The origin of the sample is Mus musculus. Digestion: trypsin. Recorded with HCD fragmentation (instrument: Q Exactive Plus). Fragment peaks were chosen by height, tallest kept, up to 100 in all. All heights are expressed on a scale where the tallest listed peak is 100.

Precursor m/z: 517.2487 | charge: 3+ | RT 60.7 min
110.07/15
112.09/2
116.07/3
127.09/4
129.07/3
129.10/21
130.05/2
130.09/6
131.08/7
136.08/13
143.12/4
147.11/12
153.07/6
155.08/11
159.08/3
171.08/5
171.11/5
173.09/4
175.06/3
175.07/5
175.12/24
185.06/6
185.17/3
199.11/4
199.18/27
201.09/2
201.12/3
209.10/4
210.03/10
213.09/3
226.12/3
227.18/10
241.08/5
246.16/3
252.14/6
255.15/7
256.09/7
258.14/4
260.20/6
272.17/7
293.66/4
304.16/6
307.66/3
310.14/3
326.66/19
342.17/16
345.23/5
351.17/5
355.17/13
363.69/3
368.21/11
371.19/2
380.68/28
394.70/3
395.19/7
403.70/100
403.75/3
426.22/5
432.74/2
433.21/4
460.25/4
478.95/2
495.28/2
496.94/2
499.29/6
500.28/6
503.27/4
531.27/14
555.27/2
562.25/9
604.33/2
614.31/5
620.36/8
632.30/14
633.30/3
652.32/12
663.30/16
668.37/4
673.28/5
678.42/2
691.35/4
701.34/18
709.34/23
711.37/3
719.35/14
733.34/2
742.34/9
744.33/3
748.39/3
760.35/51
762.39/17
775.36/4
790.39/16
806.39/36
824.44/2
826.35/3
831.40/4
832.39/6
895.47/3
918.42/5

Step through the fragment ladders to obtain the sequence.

Neutral precursor mass: 1548.724 Da, from m/z 517.2487 at charge 3+.

The y ions, taken from the C-terminus, build up from water plus a proton (19.018):
y1 175.12: +156.10 = R
y2 304.16: +129.04 = E
y3 433.21: +129.05 = E
y4 562.25: +129.04 = E
y5 663.30: +101.05 = T
y6 760.35: +97.05 = P
y7 831.40: +71.05 = A
y8 918.42: +87.02 = S
What remains between the final y ion and the whole peptide (MH+)? 631.31 = a gap of unknown composition

b series, read from the N-terminus, beginning at a proton (1.007):
b(n) 368.21: +367.20 = a gap of unknown composition
b(n) 531.27: +163.06 = Y
b(n) 719.35: +188.08 = possibly G + M, or S + T
b(n) 790.39: +71.04 = A

Given the precursor mass, the b ion at 531.27 and the y ion at 918.42 break bonds that are 101.05 apart: T

That gives {367.20}YTSAPTEEER; these steps do not settle the rest.

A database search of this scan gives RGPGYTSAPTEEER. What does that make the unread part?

RGPG weighs 367.197, for the gap of 367.20.
Total: 1548.717 Da calculated, 1548.724 Da from the precursor.

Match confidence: 99%
What each peak is: imm R-NH3 112.09; imm Y 136.08; y1 175.12; y2 304.16; b6-H2O(2+) 307.66; b4 368.21; y6(2+) 380.68; y3 433.21; a5 503.27; b5 531.27; y4 562.25; b6-H2O 614.31; y5 663.30; a7 691.35; b7-H2O 701.34; b7 719.35; y6-H2O 742.34; y6 760.35; a8 762.39; b8 790.39; y7 831.40; y8 918.42